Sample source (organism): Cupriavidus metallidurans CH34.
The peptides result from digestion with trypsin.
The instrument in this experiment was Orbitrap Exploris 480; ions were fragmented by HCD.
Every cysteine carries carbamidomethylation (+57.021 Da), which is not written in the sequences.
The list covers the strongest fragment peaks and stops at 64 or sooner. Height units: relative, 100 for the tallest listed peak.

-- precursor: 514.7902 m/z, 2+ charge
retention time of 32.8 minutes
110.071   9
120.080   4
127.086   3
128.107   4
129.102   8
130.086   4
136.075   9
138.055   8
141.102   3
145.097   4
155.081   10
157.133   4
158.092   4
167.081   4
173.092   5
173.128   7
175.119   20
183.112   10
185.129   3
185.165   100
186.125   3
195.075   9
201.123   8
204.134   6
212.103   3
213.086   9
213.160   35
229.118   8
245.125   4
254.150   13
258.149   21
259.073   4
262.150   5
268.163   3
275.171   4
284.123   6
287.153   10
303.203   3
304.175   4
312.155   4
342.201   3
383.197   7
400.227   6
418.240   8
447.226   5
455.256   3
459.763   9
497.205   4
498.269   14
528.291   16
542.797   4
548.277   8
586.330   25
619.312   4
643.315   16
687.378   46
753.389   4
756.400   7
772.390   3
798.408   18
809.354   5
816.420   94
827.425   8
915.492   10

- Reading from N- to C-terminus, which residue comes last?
  Arginine (R).

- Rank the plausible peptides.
  LVETAPGVSR
Conf.: confident, 99%

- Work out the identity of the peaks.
  175.12 = y1, 262.15 = y2, 418.24 = y4, 258.15 = y5++, 586.33 = y6, 687.38 = y7, 816.42 = y8, 915.49 = y9, 213.16 = b2, 342.20 = b3, 158.09 = y1-NH3, 245.13 = y2-NH3, 400.23 = y4-H2O, 498.27 = y5-NH3, 798.41 = y8-H2O, 185.17 = a2, 127.09 = internal PG-CO, 145.10 = internal TA-CO, 155.08 = internal PG, 173.09 = internal TA, 201.12 = internal VE-CO, 229.12 = internal VE, 254.15 = internal PGV

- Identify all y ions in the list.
  y1, y2, y4, y5, y6, y7, y8 and y9.

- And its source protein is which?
  Acetyl-CoA:acetoacetyl-CoA transferase, beta subunit (atoA, Q1LP86), residues 191 to 200.

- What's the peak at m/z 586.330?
  m/z 586.330 corresponds to y6, i.e. the last 6 residues (APGVSR), charge 1+.

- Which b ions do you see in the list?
  b2 and b3.